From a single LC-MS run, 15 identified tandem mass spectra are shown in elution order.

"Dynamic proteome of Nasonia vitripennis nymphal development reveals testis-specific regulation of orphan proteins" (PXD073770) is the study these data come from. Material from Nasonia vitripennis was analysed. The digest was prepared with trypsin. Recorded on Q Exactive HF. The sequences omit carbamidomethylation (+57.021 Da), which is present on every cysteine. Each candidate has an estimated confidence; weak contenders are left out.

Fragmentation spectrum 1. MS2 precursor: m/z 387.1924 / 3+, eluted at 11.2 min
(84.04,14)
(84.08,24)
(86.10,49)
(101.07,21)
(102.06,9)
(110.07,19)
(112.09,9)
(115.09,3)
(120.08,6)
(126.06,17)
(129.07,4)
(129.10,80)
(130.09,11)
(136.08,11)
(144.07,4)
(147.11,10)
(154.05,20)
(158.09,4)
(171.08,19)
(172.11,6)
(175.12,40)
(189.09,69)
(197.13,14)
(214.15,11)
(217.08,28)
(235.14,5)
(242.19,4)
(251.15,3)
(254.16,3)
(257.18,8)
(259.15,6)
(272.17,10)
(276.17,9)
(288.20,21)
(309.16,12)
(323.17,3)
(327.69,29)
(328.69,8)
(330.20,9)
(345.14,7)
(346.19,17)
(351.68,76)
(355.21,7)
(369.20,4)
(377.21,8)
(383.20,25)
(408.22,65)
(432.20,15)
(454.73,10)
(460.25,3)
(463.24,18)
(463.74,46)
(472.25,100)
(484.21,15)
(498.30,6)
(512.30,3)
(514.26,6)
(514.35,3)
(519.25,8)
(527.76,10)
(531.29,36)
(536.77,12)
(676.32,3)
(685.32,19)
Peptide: SEQIGGRPCR
Confidence: 0.99
Next best: none in contention
Mass error: -0.9 ppm; Cleavages seen: 7 of 9; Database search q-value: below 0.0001; Measured neutral mass: 1158.555 Da; Residues the ladder does not order: G6-R7, P8-C9
Peak labels: y1 +R (175.12), y3 +PC (432.20), y5^2 +GR (323.17), y6^2 +G (351.68), y7^2 +I (408.22), y8^2 +Q (472.25), y9^2 +E (536.77), b2 +SE (217.08), b3 +Q (345.14), y1-NH3 (158.09), y6-NH3 (685.32), y8-NH3^2 (463.74), y9-H2O^2 (527.76), a2 (189.09), int. RP (254.16), imm. E-H2O (84.04), imm. L/I (86.10), imm. Q (101.07), imm. E (102.06), imm. R-NH3 (112.09)

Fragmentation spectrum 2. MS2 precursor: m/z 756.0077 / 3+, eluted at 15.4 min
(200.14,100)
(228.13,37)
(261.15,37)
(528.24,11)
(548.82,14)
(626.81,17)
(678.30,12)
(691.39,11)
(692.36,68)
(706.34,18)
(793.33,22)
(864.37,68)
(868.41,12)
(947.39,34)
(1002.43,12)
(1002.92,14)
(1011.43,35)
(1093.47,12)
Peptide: NIQQTSKDEETQADNTSDNK
Confidence: 0.90
Next best: none in contention
Mass error: +0.9 ppm; Cleavages seen: 6 of 19; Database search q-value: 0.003; Measured neutral mass: 2265.001 Da; Residues the ladder does not order: N1-I2, Q3-E10, T11-Q12, N15-D18, N19-K20
Peak labels: y2 +NK (261.15), y6 (678.30), y7 +D (793.33), y8 +A (864.37), y10 +TQ (1093.47), b2 +NI (228.13), y17-NH3^2 (947.39), y18-NH3^2 (1011.43), a2 (200.14)

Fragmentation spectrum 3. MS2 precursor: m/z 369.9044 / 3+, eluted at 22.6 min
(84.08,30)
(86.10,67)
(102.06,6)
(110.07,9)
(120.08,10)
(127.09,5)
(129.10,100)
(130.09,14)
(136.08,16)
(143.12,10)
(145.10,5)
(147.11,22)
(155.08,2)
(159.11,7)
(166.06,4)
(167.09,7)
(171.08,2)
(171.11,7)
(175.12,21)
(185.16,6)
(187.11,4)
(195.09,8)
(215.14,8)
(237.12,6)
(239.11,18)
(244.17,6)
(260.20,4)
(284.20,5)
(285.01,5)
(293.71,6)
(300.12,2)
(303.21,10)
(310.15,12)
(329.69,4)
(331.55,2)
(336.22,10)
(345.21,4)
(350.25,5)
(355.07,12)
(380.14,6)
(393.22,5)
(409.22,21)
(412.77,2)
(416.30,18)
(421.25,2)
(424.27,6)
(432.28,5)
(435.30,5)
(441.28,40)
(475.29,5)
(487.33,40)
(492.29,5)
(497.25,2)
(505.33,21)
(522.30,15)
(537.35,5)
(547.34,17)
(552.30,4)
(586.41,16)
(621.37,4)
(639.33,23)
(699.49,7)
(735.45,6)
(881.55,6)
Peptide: THAVIVALKR
Confidence: 0.99
Next best: none in contention
Mass error: -0.9 ppm; Cleavages seen: 9 of 9; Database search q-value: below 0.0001; Measured neutral mass: 1106.691 Da; Residues the ladder does not order: none
Peak labels: y1 +R (175.12), y2 +K (303.21), y3 +L (416.30), y4 +A (487.33), y4^2 (244.17), y5 +V (586.41), y5^2 (293.71), y6 +I (699.49), y6^2 (350.25), y8^2 +AV (435.30), y9^3 +H (336.22), b2 +TH (239.11), b3 +A (310.15), b4 +V (409.22), b5 +I (522.30), b6 +V (621.37), int. AVI (284.20), int. HAVI (421.25), imm. K-NH3 (84.08), imm. L/I (86.10), imm. H (110.07)

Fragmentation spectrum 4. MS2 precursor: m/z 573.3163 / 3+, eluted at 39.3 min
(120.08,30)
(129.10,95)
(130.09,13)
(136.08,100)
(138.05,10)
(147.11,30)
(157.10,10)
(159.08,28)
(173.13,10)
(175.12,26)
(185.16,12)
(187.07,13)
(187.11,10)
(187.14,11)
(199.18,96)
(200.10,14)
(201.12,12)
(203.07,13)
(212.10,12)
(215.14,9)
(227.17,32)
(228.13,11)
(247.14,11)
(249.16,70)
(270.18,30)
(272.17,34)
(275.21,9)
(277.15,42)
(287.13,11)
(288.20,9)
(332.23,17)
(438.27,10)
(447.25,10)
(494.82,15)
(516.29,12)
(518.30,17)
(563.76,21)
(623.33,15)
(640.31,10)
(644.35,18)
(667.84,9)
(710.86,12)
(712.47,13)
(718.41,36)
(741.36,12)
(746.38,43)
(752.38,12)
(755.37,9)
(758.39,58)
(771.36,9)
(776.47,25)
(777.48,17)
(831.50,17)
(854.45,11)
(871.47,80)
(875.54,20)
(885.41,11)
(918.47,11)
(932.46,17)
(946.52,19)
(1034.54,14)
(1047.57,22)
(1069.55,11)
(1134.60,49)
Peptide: IIASAQSTDISLADGKK
Confidence: 0.99
Next best: none in contention
Mass error: +0.8 ppm; Cleavages seen: 12 of 16; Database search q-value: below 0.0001; Measured neutral mass: 1716.927 Da; Residues the ladder does not order: S4-Q6, S11-L12
Peak labels: y1 +K (147.11), y2 +K (275.21), y3 +G (332.23), y4 +D (447.25), y5 +A (518.30), y7 +SL (718.41), y8 +I (831.50), y9 +D (946.52), y10 +T (1047.57), y11 +S (1134.60), y14^2 +SAQ (710.86), y15^2 +A (746.38), b2 +II (227.17), y1-H2O (129.10), y1-NH3 (130.09), b5-H2O (438.27), b11-H2O (1069.55), a2 (199.18), int. SAQ (287.13)

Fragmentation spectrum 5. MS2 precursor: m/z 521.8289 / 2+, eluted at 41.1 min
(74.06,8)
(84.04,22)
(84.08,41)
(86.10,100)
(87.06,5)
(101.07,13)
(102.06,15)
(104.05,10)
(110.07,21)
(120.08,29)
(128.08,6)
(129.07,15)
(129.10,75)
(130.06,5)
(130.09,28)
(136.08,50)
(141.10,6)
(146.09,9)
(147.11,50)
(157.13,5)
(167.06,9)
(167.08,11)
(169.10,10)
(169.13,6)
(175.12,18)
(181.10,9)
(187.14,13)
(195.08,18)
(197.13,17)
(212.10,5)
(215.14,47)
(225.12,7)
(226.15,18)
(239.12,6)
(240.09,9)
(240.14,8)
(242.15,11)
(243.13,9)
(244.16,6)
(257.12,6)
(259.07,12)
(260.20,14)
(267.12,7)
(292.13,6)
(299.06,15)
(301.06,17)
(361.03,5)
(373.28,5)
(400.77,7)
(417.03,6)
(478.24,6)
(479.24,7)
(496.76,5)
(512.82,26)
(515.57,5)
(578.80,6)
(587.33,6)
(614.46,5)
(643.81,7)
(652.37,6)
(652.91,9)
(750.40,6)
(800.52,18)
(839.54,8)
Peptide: EIADKIILK
Confidence: 0.99
Next best: none in contention
Mass error: -0.1 ppm; Cleavages seen: 5 of 8; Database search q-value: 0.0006; Measured neutral mass: 1041.643 Da; Residues the ladder does not order: E1-I2, A3-D4, K5-I6
Peak labels: y1 +K (147.11), y2 +L (260.20), y3 +I (373.28), y5 +KI (614.46), y7 +AD (800.52), y7^2 (400.77), b2 +EI (243.13), y1-H2O (129.10), y1-NH3 (130.09), b2-H2O (225.12), b6-H2O (652.37), a1 (102.06), a2 (215.14), prec-H2O^2 (512.82), imm. E-H2O (84.04), imm. K-NH3 (84.08), imm. L/I (86.10)

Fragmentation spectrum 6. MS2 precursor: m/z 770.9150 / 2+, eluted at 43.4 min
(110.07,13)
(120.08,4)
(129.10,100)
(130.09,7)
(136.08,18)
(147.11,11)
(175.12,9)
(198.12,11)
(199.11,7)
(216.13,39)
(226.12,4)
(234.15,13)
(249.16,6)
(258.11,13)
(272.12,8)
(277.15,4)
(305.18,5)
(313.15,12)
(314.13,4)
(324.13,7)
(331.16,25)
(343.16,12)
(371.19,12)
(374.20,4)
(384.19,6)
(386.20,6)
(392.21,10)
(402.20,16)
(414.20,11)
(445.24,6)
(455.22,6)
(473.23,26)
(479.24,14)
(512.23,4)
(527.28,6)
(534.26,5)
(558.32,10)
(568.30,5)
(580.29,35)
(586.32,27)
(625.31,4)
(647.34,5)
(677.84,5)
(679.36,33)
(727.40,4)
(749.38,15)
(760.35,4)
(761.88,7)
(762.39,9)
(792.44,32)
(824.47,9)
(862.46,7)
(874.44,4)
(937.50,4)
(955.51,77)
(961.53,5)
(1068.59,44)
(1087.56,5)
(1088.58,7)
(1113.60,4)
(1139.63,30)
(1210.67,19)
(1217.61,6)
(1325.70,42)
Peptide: SKDAAIYLVTSSASK
Confidence: 0.99
Next best: none in contention
Mass error: +0.7 ppm; Cleavages seen: 14 of 14; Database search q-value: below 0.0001; Measured neutral mass: 1539.815 Da; Residues the ladder does not order: none
Peak labels: y1 +K (147.11), y2 +S (234.15), y3 +A (305.18), y4 +S (392.21), y5 +S (479.24), y6 +T (580.29), y7 +V (679.36), y8 +L (792.44), y9 +Y (955.51), y10 +I (1068.59), y11 +A (1139.63), y12 +A (1210.67), y13 +D (1325.70), y14^2 +K (727.40), b2 +SK (216.13), b3 +D (331.16), b4 +A (402.20), b5 +A (473.23), b6 +I (586.32), b7 +Y (749.38), b8 +L (862.46), b9 +V (961.53), y1-H2O (129.10), y1-NH3 (130.09), y4-H2O (374.20), y9-H2O (937.50), b2-H2O (198.12), b2-NH3 (199.11), b3-H2O (313.15), b3-NH3 (314.13), b4-H2O (384.19), b5-H2O (455.22), b6-H2O (568.30), a5 (445.24), a6 (558.32), int. IY-CO (249.16), int. DAA (258.11), int. IY (277.15), int. DAAI (371.19), int. KDAA (386.20), imm. Y (136.08)

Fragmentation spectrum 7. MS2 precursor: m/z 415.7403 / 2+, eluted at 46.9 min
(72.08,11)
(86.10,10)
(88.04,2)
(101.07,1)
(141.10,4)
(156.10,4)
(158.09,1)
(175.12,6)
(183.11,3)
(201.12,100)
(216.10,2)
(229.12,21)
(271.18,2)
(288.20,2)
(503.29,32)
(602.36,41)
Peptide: DIVSQLR
Confidence: 0.98
Next best: none in contention
Mass error: +0.3 ppm; Cleavages seen: 4 of 6; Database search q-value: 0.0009; Measured neutral mass: 829.466 Da; Residues the ladder does not order: D1-I2, S4-Q5
Peak labels: y1 +R (175.12), y2 +L (288.20), y4 +SQ (503.29), y5 +V (602.36), b2 +DI (229.12), y1-NH3 (158.09), y2-NH3 (271.18), a1 (88.04), a2 (201.12), int. SQ (216.10), imm. V (72.08), imm. L/I (86.10), imm. Q (101.07)

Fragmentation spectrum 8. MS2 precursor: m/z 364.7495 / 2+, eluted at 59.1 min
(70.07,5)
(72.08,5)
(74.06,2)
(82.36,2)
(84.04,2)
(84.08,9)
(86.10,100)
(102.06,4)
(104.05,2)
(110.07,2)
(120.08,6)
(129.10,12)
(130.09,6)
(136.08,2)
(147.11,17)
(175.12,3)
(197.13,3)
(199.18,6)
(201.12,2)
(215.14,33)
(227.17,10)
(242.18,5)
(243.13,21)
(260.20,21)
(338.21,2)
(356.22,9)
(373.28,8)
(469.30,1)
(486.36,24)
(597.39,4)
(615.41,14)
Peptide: LLLTLVG
Confidence: 0.85
Next best: none in contention
Mass error: +0.1 ppm; Cleavages seen: 2 of 6; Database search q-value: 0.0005; Measured neutral mass: 727.484 Da; Residues the ladder does not order: L3-G7
Peak labels: y6 (615.41), b2 +LL (227.17), y6-H2O (597.39), a2 (199.18), int. LT-H2O (197.13), int. LT (215.14), imm. V (72.08), imm. T (74.06), imm. L/I (86.10)

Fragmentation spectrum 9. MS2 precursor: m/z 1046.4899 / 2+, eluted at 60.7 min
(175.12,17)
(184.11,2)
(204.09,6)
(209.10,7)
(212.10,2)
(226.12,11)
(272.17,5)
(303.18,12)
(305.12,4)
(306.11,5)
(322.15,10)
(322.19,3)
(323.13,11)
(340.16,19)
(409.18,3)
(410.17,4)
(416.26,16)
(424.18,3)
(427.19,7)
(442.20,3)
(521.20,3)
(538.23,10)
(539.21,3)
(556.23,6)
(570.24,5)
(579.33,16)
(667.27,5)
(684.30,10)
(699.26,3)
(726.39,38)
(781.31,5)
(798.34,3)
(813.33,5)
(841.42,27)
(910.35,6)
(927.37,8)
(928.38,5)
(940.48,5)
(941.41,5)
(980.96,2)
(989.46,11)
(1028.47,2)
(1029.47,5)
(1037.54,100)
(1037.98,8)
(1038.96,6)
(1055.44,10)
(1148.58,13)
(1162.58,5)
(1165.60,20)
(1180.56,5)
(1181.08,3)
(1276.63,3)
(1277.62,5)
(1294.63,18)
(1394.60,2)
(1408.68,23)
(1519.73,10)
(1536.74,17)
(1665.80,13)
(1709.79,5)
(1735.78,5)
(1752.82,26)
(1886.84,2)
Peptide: NPQSEQNEQPVDFYLQR
Confidence: 0.99
Next best: none in contention
Mass error: -0.2 ppm; Cleavages seen: 16 of 16; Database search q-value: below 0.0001; Measured neutral mass: 2090.965 Da; Residues the ladder does not order: none
Peak labels: y1 +R (175.12), y2 +Q (303.18), y3 +L (416.26), y4 +Y (579.33), y5 +F (726.39), y6 +D (841.42), y7 +V (940.48), y8 +P (1037.54), y9 +Q (1165.60), y10 +E (1294.63), y11 +N (1408.68), y12 +Q (1536.74), y13 +E (1665.80), y14 +S (1752.82), y16^2 +PQ (989.46), b2 +NP (212.10), b3 +Q (340.16), b4 +S (427.19), b5 +E (556.23), b6 +Q (684.30), b7 +N (798.34), b8 +E (927.37), b9 +Q (1055.44), y9-NH3 (1148.58), y10-H2O (1276.63), y10-NH3 (1277.62), y12-NH3 (1519.73), y14-NH3 (1735.78), y16-NH3^2 (980.96), b3-H2O (322.15), b3-NH3 (323.13), b4-H2O (409.18), b4-NH3 (410.17), b5-H2O (538.23), b5-NH3 (539.21), b6-NH3 (667.27), b7-NH3 (781.31), b8-NH3 (910.35), a2 (184.11), prec-NH3^2 (1037.98), int. PQ (226.12), int. PQSE (442.20)

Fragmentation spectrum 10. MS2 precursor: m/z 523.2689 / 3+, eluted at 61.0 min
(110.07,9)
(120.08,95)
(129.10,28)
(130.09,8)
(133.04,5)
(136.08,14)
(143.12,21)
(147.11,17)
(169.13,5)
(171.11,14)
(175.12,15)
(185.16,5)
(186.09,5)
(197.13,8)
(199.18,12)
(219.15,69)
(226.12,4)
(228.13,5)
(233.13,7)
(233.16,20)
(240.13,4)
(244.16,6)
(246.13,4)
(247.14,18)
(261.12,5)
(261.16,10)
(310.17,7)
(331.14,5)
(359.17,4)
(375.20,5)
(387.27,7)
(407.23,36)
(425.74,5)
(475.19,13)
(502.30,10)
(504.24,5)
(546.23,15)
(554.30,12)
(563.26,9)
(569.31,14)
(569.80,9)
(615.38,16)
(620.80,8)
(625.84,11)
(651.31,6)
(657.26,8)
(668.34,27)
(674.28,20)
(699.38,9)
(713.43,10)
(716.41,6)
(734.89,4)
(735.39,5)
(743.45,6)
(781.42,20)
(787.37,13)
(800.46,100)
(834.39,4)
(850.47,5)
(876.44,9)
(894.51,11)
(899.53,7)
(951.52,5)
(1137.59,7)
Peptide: KDCAAQLLNFPYK
Confidence: 0.99
Next best: none in contention
Mass error: -1.0 ppm; Cleavages seen: 9 of 12; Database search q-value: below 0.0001; Measured neutral mass: 1566.785 Da; Residues the ladder does not order: K1-A4
Peak labels: y1 +K (147.11), y2 +Y (310.17), y3 +P (407.23), y4 +F (554.30), y5 +N (668.34), y6 +L (781.42), y7 +L (894.51), b4 (475.19), b5 +A (546.23), b6 +Q (674.28), b7 +L (787.37), y1-H2O (129.10), y1-NH3 (130.09), y5-NH3 (651.31), b2-H2O (226.12), b6-NH3 (657.26), int. NFP (359.17), int. LNF (375.20), imm. F (120.08), imm. C(cam) (133.04), imm. Y (136.08)

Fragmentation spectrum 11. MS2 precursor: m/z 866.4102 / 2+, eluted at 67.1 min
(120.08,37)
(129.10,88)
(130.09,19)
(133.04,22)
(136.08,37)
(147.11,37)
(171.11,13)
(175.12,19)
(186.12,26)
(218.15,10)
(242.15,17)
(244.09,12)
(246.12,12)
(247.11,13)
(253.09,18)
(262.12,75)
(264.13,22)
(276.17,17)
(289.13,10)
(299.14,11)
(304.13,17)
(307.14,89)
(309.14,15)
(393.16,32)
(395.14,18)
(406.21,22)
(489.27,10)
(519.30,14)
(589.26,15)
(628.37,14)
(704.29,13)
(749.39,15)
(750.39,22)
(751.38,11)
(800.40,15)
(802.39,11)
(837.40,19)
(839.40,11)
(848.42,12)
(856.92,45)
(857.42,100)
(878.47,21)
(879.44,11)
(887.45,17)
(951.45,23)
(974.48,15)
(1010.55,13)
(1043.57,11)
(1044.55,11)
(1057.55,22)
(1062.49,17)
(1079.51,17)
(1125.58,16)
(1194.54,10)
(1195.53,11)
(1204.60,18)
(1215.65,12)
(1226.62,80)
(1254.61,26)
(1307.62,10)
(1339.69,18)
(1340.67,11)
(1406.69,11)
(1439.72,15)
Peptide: FNMLFQNGQYAEAAK
Confidence: 0.98
Next best: none in contention
Mass error: -1.6 ppm; Cleavages seen: 8 of 14; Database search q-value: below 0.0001; Measured neutral mass: 1730.806 Da; Residues the ladder does not order: F1-N2, L4-F5, G8-Y10, A11-A13
Peak labels: y1 +K (147.11), y2 +A (218.15), y5 +AEA (489.27), y8 +GQY (837.40), y9 +N (951.45), y10 +Q (1079.51), b2 +FN (262.12), b3 +M (393.16), y1-H2O (129.10), y1-NH3 (130.09), b9-H2O (1062.49), imm. F (120.08), imm. Y (136.08)

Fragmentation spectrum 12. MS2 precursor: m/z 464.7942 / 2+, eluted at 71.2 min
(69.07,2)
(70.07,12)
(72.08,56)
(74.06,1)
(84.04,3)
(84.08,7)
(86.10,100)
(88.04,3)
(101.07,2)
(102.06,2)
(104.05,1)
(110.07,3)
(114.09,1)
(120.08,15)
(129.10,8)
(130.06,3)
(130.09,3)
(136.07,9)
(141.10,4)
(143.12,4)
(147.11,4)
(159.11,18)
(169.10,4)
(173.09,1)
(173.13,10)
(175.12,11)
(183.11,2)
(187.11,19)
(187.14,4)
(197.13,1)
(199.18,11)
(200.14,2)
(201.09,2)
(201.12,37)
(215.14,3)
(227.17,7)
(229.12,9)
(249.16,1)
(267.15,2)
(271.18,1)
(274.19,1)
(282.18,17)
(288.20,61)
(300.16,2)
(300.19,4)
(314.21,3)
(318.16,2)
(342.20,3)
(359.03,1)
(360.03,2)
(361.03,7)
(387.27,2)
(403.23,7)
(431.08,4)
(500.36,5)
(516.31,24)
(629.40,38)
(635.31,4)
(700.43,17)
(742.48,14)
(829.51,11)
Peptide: VSILLDIR
Confidence: 0.99
Next best: none in contention
Mass error: -1.6 ppm; Cleavages seen: 7 of 7; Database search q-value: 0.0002; Measured neutral mass: 927.574 Da; Residues the ladder does not order: none
Peak labels: y1 +R (175.12), y2 +I (288.20), y3 +D (403.23), y4 +L (516.31), y5 +L (629.40), y6 +I (742.48), y7 +S (829.51), b2 +VS (187.11), b3 +I (300.19), y2-NH3 (271.18), b2-H2O (169.10), b3-H2O (282.18), a2 (159.11), int. SI-CO (173.13), int. SI-H2O (183.11), int. IL-CO (199.18), int. SI (201.12), int. IL (227.17), int. LD (229.12), int. SIL (314.21), int. LLD (342.20), imm. V (72.08), imm. L/I (86.10), imm. D (88.04)

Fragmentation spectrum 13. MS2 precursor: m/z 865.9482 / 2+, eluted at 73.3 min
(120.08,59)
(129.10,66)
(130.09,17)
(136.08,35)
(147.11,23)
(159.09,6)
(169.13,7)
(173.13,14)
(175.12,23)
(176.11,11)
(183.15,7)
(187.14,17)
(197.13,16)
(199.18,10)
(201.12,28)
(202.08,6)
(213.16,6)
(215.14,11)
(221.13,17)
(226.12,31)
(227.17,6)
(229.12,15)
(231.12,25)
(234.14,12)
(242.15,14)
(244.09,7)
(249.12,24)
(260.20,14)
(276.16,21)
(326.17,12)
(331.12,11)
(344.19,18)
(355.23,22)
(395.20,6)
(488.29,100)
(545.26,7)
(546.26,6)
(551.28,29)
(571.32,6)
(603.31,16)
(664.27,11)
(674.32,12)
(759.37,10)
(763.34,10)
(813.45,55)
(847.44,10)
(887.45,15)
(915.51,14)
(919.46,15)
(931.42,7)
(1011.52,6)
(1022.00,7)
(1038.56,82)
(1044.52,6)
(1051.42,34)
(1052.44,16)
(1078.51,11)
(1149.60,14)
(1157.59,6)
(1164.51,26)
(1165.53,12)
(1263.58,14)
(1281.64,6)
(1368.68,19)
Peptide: LLQLVLGCAVNCNEK
Confidence: 0.90
Next best: none in contention
Mass error: -2.1 ppm; Cleavages seen: 8 of 14; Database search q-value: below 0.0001; Measured neutral mass: 1729.882 Da; Residues the ladder does not order: G7-A9, N11-E14
Peak labels: y1 +K (147.11), y5 (664.27), y6 +V (763.34), y9 +GCA (1051.42), y10 +L (1164.51), y11 +V (1263.58), b2 +LL (227.17), b3 +Q (355.23), y1-H2O (129.10), y1-NH3 (130.09), a2 (199.18)
Probably co-isolated: FTISDQPQPIDPMLK (2+), giving b2 (249.12), y2 (260.20), y4 (488.29), y5 (603.31), y7 (813.45), y9 (1038.56), y11 (1281.64), y12 (1368.68)

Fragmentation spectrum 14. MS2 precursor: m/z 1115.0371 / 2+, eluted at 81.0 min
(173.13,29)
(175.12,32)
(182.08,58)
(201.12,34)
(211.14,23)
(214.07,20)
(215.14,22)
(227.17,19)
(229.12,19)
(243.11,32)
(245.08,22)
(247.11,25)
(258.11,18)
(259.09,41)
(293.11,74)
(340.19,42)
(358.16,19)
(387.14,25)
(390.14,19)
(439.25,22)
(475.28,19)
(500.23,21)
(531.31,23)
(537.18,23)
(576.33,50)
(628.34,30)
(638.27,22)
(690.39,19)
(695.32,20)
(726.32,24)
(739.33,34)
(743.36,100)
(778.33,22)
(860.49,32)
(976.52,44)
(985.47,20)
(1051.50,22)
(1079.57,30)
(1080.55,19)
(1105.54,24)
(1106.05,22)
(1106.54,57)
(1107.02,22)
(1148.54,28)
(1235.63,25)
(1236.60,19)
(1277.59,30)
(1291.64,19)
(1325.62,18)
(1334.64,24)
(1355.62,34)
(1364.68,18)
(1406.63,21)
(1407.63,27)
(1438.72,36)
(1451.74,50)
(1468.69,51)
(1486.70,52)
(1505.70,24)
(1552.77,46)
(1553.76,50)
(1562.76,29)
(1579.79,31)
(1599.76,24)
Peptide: NQM[Oxidation]M[Oxidation]LQSEDFINAVTGAVTK
Confidence: 0.90
Next best: none in contention
Mass error: +6.4 ppm; Cleavages seen: 9 of 19; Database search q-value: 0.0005; Measured neutral mass: 2228.060 Da; Residues the ladder does not order: N1-Q2, E8-I11, N12-V14, G16-K20
Peak labels: y5 (475.28), y6 +T (576.33), y9 +NAV (860.49), y13 (1364.68), y14 +S (1451.74), y15 +Q (1579.79), b2 +NQ (243.11), b3 +M[Oxidation] (390.14), b4 +M[Oxidation] (537.18), b6 +LQ (778.33), y15-NH3 (1562.76), y18-NH3^2 (985.47)

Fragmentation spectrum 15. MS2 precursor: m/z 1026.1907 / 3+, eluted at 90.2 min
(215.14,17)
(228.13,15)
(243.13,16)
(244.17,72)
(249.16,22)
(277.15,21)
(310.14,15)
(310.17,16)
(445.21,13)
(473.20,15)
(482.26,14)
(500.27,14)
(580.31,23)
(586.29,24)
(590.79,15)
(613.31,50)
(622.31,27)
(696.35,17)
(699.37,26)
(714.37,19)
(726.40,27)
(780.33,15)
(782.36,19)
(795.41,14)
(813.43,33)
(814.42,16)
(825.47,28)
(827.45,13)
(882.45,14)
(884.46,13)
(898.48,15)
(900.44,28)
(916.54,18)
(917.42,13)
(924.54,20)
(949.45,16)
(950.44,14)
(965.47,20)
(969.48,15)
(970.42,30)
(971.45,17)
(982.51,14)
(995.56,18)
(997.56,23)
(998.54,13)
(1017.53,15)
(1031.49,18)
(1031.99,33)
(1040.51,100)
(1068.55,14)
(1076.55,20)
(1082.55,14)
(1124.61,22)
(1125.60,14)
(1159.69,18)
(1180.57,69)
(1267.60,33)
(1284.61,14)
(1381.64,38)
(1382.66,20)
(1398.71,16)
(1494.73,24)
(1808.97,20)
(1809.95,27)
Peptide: EAVSLVDVLAPPDYILNSPLGMSDGNVYK
Confidence: 0.90
Next best: none in contention
Mass error: +0.9 ppm; Cleavages seen: 12 of 28; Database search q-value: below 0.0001; Measured neutral mass: 3075.550 Da; Residues the ladder does not order: E1-L5, V6-D7, L9-A10, P11-I15, P19-L20, G21-M22, S23-D24, G25-V27, Y28-K29
Peak labels: y2 +YK (310.17), y5 +GNV (580.31), y7 +SD (782.36), y9 +GM (970.42), y11 +PL (1180.57), y11^2 (590.79), y12 +S (1267.60), y13 +N (1381.64), y14 +L (1494.73), y19^2 (1040.51), b5 (500.27), b7 +VD (714.37), b8 +V (813.43), b10 +LA (997.56), b17 (1809.95), y15-H2O^2 (795.41), y19-H2O^2 (1031.49), y19-NH3^2 (1031.99), b5-H2O (482.26), b7-H2O (696.35), int. LN (228.13), int. YI-CO (249.16), int. YI (277.15), int. PPD (310.14), int. PPDY (473.20), int. PPDYI (586.29), int. PPDYIL (699.37)